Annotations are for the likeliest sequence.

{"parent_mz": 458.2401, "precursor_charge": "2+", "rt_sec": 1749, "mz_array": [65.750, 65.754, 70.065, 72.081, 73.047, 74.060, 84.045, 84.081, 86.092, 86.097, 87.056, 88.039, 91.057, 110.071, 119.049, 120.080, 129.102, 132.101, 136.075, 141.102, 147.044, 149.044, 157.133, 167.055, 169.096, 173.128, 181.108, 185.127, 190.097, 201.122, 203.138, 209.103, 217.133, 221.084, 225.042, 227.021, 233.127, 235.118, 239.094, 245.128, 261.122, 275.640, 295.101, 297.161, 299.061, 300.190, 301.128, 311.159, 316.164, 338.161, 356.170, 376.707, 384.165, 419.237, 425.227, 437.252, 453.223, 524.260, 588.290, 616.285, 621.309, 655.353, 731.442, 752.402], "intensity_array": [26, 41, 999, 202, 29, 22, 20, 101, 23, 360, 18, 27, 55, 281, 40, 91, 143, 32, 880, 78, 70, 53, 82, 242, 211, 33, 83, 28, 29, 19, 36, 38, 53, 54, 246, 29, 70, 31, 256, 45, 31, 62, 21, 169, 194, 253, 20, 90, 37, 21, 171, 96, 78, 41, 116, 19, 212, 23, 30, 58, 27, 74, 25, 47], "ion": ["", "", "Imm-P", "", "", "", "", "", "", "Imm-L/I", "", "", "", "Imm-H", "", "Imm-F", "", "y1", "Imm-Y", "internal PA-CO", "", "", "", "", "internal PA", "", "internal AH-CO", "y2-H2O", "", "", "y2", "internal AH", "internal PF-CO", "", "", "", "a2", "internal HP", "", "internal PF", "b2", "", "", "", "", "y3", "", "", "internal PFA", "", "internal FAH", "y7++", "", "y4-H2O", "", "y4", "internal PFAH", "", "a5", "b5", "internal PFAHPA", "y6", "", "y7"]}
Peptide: YPFAHPAI
ID confidence: near certain, 99%
Calculated mass: 914.4650 Da | Matched intensity: 62% | Bond coverage: 6 of 7 | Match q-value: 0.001 | Source protein: Guanine nucleotide exchange protein SMCR8 (SMCR8, Q8TEV9) | Protein's organism: Homo sapiens | Order not shown by the fragments: F3-A4

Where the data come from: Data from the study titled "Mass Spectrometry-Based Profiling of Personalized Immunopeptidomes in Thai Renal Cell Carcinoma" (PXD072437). The sample was obtained from Homo sapiens. Experimental condition: material: kidney tumour tissue; clinical group: renal cell carcinoma; extract: HLA class I immunopeptides (W6/32 immunoprecipitation); fraction: 3. Digestion: none; peptides measured without protease treatment. Data were collected on Q Exactive HF.